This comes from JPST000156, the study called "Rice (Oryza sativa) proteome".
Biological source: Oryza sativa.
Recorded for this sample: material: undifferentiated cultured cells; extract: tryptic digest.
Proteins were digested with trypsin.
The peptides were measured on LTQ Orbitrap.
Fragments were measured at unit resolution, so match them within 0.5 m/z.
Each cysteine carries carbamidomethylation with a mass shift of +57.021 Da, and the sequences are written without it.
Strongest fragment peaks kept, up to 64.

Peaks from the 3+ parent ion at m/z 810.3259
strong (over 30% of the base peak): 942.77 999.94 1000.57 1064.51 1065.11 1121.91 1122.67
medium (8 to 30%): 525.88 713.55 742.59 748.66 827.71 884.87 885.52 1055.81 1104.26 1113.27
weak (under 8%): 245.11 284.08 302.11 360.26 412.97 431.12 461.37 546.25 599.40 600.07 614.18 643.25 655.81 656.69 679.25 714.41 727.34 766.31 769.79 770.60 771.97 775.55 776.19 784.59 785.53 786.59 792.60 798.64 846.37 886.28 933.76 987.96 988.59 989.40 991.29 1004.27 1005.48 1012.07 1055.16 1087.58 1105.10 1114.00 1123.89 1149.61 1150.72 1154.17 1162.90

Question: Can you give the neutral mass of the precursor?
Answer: That works out to 2427.956 Da: (m/z − 1.00728) × 3.

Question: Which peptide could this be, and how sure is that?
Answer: DADEDDDDLDLFGDETEEDKK [confident]

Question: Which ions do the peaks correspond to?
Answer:
284.08	b3-18
302.11	b3
431.12	b4
525.88	y9(2+)
546.25	b5
599.40	y10(2+)
655.81	y11(2+)
713.55	y12(2+)
748.66	y19(3+)
769.79	y13(2+)
776.19	b7
827.71	y14(2+)
884.87	y15(2+)
942.77	y16(2+)
999.94	y17(2+)
1004.27	b9
1055.81	y18-18(2+) or y18-17(2+)
1064.51	y18(2+)
1113.27	y19-18(2+) or y19-17(2+)
1121.91	y19(2+)

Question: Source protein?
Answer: Elongation factor 1-beta (Os07g0662500, P29545), residues 96 to 116 (other genes whose proteins hold it: 1).